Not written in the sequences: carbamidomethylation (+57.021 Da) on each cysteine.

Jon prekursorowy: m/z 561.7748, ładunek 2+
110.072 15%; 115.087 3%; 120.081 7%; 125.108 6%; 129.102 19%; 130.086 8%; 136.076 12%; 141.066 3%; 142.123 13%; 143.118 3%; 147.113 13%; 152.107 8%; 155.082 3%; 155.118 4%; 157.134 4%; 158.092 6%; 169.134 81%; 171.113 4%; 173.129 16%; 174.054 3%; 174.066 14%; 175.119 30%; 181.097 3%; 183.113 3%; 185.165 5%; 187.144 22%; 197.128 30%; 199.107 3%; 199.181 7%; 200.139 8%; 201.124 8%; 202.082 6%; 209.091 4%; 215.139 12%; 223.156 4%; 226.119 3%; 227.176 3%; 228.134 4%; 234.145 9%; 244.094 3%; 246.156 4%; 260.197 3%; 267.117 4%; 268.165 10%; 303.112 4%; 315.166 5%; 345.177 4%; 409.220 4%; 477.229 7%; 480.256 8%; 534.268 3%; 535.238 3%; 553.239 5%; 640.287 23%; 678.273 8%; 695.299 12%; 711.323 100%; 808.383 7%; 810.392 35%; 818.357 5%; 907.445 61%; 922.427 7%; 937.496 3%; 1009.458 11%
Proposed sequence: LSNIW(+31.99)NESK
Assignment confidence: 90%
Other candidates: n/a
Formula: C48H75N13O18 | Calculated mass: 1121.5353 Da | Error: -0.2 ppm | Explained intensity: 18% | Cleavages seen: 7 of 8 | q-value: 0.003
Fragment annotation:
110.072 15% [none]; 115.087 3% [none]; 120.081 7% [none]; 125.108 6% [none]; 129.102 19% [y1-H2O]; 130.086 8% [y1-NH3]; 136.076 12% [none]; 141.066 3% [none]; 142.123 13% [none]; 143.118 3% [none]; 147.113 13% [y1]; 152.107 8% [none]; 155.082 3% [none]; 155.118 4% [none]; 157.134 4% [none]; 158.092 6% [none]; 169.134 81% [none]; 171.113 4% [none]; 173.129 16% [a2]; 174.054 3% [none]; 174.066 14% [none]; 175.119 30% [none]; 181.097 3% [none]; 183.113 3% [b2-H2O]; 185.165 5% [none]; 187.144 22% [none]; 197.128 30% [none]; 199.107 3% [none]; 199.181 7% [none]; 200.139 8% [none]; 201.124 8% [b2]; 202.082 6% [none]; 209.091 4% [none]; 215.139 12% [none]; 223.156 4% [none]; 226.119 3% [none]; 227.176 3% [none]; 228.134 4% [none]; 234.145 9% [y2]; 244.094 3% [none]; 246.156 4% [none]; 260.197 3% [none]; 267.117 4% [none]; 268.165 10% [none]; 303.112 4% [none]; 315.166 5% [b3]; 345.177 4% [y3-H2O]; 409.220 4% [none]; 477.229 7% [y4]; 480.256 8% [none]; 534.268 3% [none]; 535.238 3% [none]; 553.239 5% [none]; 640.287 23% [none]; 678.273 8% [y5-NH3]; 695.299 12% [y5]; 711.323 100% [none]; 808.383 7% [y6]; 810.392 35% [none]; 818.357 5% [none]; 907.445 61% [none]; 922.427 7% [y7]; 937.496 3% [none]; 1009.458 11% [y8]

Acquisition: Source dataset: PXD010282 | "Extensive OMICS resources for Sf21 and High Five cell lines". Species in the dataset: Spodoptera frugiperda and Trichoplusia ni. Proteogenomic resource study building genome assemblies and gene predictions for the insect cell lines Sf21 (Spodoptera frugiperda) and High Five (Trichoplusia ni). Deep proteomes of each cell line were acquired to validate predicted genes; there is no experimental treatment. The proteins were cleaved with trypsin. Fragment m/z values are singly charged equivalents where a charge could be assigned, and as recorded otherwise.